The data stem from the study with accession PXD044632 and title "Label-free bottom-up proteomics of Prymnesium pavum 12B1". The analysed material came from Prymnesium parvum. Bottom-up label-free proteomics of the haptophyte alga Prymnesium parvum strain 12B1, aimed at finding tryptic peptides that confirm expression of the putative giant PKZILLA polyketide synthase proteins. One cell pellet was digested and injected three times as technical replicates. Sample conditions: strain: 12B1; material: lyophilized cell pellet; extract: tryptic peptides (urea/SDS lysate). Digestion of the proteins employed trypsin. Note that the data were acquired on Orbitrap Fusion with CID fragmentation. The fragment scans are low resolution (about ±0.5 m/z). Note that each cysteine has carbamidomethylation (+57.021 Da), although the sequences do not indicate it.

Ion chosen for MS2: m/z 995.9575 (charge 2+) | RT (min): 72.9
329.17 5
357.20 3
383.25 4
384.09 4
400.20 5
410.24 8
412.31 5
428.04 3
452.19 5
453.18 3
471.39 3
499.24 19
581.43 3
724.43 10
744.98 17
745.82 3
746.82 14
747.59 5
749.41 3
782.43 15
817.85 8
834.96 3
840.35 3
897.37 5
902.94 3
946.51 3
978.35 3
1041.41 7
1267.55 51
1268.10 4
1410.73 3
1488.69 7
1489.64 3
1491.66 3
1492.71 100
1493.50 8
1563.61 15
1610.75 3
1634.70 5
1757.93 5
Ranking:
#1 ADAVAAPQPEGSGGAMEAFSK (confidence 99%)
Modifications: none; Chemical formula: C84H131N23O31S; Mass error: -4.9 ppm; Intensity explained: 78%; Bond coverage: 12 of 20; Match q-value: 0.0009; Protein's organism: Prymnesium parvum; Measured neutral mass: 1989.900 Da; Order taken from the database: A1-D2, A3-V4, P7-Q8, P9-E10, G11-S12, G14-M16, S20-K21
Fragment annotation:
452.19  y4
581.43  y5
840.35  y8
897.37  y9
1041.41  y11
1267.55  y13
1492.71  y15
746.82  y15 2+
1563.61  y16
782.43  y16 2+
1634.70  y17
817.85  y17 2+
902.94  y19 2+
357.20  b4
499.24  b6
724.43  b8
1410.73  b16
1610.75  b18
1757.93  b19
410.24  b5-H2O
329.17  a4
400.20  a5